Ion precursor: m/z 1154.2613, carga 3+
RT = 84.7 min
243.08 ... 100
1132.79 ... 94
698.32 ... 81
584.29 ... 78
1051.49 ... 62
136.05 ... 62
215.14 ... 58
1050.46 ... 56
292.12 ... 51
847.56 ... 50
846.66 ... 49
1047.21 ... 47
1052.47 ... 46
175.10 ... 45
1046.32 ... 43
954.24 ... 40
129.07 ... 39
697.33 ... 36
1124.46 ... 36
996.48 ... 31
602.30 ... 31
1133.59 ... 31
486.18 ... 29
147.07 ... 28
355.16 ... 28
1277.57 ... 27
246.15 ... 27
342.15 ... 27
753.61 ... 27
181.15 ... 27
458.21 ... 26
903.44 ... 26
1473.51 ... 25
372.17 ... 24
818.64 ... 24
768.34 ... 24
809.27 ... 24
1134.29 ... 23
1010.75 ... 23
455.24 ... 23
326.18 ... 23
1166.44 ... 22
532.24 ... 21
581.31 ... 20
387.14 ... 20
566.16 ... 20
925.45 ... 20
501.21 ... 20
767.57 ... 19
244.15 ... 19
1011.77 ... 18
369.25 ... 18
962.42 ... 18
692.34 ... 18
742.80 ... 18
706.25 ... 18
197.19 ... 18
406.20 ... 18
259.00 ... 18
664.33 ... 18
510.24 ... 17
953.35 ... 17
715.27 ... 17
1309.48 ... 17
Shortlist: {"ELEETIKPYNM[+15.9949]GITLLDVNFQAARPPEEVK": "99%"}
Modifications: oxidation on M11
Calculated mass: 3459.7596 Da
Share of listed intensity explained: 40%
Backbone bonds with an ion: 14 of 29
Ion assignments:
243.08 ... 100 = b2
1132.79 ... 94 = none
698.32 ... 81 = y6
584.29 ... 78 = y5-17 or b5-18
1051.49 ... 62 = none
136.05 ... 62 = imm. Y
215.14 ... 58 = a2
1050.46 ... 56 = none
292.12 ... 51 = none
847.56 ... 50 = none
846.66 ... 49 = none
1047.21 ... 47 = none
1052.47 ... 46 = none
175.10 ... 45 = none
1046.32 ... 43 = none
954.24 ... 40 = b25^3 or y25^3
129.07 ... 39 = y1-18
697.33 ... 36 = b6-18
1124.46 ... 36 = y10
996.48 ... 31 = y9
602.30 ... 31 = b5
1133.59 ... 31 = none
486.18 ... 29 = y4-18
147.07 ... 28 = y1
355.16 ... 28 = none
1277.57 ... 27 = none
246.15 ... 27 = y2
342.15 ... 27 = none
753.61 ... 27 = none
181.15 ... 27 = none
458.21 ... 26 = none
903.44 ... 26 = none
1473.51 ... 25 = none
372.17 ... 24 = b3
818.64 ... 24 = b14^2
768.34 ... 24 = b13^2
809.27 ... 24 = none
1134.29 ... 23 = none
1010.75 ... 23 = none
455.24 ... 23 = none
326.18 ... 23 = none
1166.44 ... 22 = none
532.24 ... 21 = none
581.31 ... 20 = none
387.14 ... 20 = none
566.16 ... 20 = none
925.45 ... 20 = y8
501.21 ... 20 = b4
767.57 ... 19 = none
244.15 ... 19 = none
1011.77 ... 18 = none
369.25 ... 18 = none
962.42 ... 18 = none
692.34 ... 18 = none
742.80 ... 18 = y13^2 or y20-18^3
706.25 ... 18 = none
197.19 ... 18 = none
406.20 ... 18 = none
259.00 ... 18 = none
664.33 ... 18 = none
510.24 ... 17 = none
953.35 ... 17 = none
715.27 ... 17 = b6
1309.48 ... 17 = y23^2

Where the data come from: The material is from Salmonella phage SPN3US. Recorded for this sample: material: cells; medium: M9CA medium with glucose. Cleaved with trypsin. Instrument = Orbitrap Fusion Lumos. Fragment masses are of low resolution, good to about 0.5 m/z.